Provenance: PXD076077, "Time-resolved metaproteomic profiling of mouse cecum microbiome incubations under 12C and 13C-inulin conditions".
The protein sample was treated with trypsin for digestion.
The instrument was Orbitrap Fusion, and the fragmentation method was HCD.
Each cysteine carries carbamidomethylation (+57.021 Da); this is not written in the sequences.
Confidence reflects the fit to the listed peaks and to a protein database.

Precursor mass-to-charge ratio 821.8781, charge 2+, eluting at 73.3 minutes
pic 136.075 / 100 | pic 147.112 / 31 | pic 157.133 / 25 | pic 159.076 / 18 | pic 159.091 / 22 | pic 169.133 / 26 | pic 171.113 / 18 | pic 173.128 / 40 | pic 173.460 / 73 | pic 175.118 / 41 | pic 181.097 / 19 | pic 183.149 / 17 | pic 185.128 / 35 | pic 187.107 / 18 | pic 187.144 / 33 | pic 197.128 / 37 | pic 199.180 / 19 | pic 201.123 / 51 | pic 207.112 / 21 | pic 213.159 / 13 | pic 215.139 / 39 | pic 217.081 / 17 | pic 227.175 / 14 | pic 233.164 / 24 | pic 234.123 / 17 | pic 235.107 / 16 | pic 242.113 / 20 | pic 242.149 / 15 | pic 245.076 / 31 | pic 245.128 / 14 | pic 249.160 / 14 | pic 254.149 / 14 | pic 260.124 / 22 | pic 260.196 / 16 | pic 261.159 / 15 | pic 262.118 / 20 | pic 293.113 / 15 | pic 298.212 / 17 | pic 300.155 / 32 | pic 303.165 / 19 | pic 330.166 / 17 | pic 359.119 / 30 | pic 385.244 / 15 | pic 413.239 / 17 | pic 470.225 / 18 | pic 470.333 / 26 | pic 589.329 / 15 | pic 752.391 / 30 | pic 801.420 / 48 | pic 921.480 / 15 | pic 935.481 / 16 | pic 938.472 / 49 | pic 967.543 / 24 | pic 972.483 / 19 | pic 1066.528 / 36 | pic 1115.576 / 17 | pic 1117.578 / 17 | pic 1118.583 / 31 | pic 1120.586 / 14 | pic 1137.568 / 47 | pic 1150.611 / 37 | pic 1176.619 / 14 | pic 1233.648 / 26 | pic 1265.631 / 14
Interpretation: DENFAQWYTDVVR
Probability correct: 99%
Other candidates: none in contention
Chemical formula: C74H103N19O24
Theoretical neutral mass: 1641.7423 Da
Explained intensity: 25%
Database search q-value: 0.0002
Observed mass: 1641.742 Da
Residues whose order the peaks leave open: D1-E2, T9-V12
Peak labels:
- 136.075: imm. Y
- 938.472: y7
- 1137.568: y9
- 175.118: y1
- 1066.528: y8
- 245.076: b2
- 752.391: y6
- 359.119: b3
- 159.091: imm. W
- 217.081: a2
- 589.329: y5